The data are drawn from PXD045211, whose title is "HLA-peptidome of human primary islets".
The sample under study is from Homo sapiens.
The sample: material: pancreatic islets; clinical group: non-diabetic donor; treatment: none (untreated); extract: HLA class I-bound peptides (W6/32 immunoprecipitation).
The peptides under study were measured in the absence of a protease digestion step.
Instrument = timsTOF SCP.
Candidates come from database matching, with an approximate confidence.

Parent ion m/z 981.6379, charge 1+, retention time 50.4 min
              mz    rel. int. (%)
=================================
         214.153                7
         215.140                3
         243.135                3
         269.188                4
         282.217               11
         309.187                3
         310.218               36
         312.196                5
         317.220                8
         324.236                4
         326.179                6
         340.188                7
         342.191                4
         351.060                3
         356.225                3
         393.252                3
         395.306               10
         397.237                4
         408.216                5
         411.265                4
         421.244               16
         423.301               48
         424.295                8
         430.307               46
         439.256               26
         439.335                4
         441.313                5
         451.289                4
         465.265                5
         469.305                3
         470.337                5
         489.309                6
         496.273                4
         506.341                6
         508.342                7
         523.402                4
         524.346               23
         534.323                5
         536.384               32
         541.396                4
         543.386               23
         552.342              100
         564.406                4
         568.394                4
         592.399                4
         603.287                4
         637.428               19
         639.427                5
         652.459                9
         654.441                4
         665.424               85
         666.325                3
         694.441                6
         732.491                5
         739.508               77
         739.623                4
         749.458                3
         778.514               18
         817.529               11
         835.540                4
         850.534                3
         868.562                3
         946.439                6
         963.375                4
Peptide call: LEPVLLLGK (99%)
Mods: none; Molecular formula: C47H84N10O12; Explained intensity: 76%; Cleavages seen: 8 of 8; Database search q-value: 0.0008; Protein match: Small ribosomal subunit protein uS9 (RPS16, P62249); Residues: 52-60; Organism: Homo sapiens; Measured neutral mass: 980.631 Da
Ion assignments:
ion	m/z
y3	317.220
y4	430.307
y5	543.386
y7	739.508
y8	868.562
b2	243.135
b3	340.188
b4	439.256
b5	552.342
b6	665.424
b7	778.514
b8	835.540
y8-18	850.534
b4-18	421.244
b5-18	534.323
b8-18	817.529
a2	215.140
a3	312.196
a4	411.265
a5	524.346
a6	637.428
internal PVL	310.218
internal PVLL	423.301
internal VLLL	439.335
internal PVLLL	536.384